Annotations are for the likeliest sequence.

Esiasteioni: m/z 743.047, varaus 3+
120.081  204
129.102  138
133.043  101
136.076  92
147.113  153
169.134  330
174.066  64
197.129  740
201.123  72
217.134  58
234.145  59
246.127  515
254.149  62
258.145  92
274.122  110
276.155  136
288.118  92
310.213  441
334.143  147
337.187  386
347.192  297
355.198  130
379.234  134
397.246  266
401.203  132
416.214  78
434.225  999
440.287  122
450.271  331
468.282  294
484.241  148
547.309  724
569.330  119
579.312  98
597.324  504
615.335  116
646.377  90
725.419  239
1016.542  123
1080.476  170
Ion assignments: y1 147.113, y2 234.145, y9 1016.542, b2 274.122, y1-18 129.102, a1 133.043, a2 246.127, imm F 120.081
Assignment: C(cam)INPTFILDHPQIM(ox)SPLSK
Conf.: possible, 60%
Alternatives: something else (possible, 40%)

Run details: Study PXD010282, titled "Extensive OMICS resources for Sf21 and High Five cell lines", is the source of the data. Organisms in this study: Spodoptera frugiperda and Trichoplusia ni. The sample: strain: Sf21; material: cells; extract: tryptic peptides, high pH reversed-phase prefractionated; method: MaxQuant Andromeda peak list, HCD FTMS. Protein cleavage by trypsin. Processing: isotope clusters collapsed and converted to charge 1; other peaks left as measured.